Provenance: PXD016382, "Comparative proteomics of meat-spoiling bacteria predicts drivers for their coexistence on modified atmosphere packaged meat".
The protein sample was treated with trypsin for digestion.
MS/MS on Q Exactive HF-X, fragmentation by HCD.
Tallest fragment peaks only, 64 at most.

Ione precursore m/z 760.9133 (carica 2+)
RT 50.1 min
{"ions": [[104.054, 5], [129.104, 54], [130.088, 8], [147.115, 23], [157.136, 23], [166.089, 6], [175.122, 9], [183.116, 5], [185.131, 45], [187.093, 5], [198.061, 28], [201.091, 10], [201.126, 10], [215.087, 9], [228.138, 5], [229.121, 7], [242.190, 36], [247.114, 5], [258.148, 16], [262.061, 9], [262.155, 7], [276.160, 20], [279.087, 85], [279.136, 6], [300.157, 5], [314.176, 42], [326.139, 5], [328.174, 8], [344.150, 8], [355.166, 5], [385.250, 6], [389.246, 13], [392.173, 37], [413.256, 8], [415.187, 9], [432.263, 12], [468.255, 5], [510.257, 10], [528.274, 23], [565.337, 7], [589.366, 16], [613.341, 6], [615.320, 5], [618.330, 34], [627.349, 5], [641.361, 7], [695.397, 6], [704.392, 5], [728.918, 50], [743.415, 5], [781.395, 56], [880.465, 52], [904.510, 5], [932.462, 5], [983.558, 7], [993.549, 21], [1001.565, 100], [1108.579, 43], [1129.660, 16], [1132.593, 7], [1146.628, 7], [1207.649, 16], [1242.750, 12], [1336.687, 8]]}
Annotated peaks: {"y9": 1001.565, "b2": 279.087, "y1-18": 129.104, "precursor-64^2": 728.918, "b3": 392.173, "y1": 147.115, "y2": 276.160, "y10": 1129.660, "y5": 589.366, "y2-18": 258.148, "y3": 389.246, "y11": 1242.750, "b9^2": 510.257, "b2-64": 215.087, "b3-64": 328.174, "y1-17": 130.088, "y10^2": 565.337, "y9-18": 983.558, "b10": 1132.593, "y12^2": 695.397, "y6": 704.392, "Imm-M": 104.054, "y8": 904.510}
Suggested sequence: MM(ox)IKPSIDSLLEK - fairly confident, 85% / another sequence or form - doubtful, 15%
Monoisotopic mass: 1519.7990 Da | Intensity explained: 46% | Backbone bonds with an ion: 11 of 12 | Protein: DNA-directed RNA polymerase subunit omega (rpoZ, A0A291KIU7) | Organism: Brochothrix thermosphacta | Observed mass: 1519.812 Da | Residues the ladder does not order: S6-I7
Probably mixed in: IAEVDIVYGEGISR/2 at m/z 760.91, with y1 175.122, b2 185.131, y2 262.155, b3 314.176, y4 432.263, b5 528.274, y6 618.330, b6 641.361, y7 781.395, y8 880.465, y9 993.549, y10 1108.579, y11 1207.649, y12 1336.687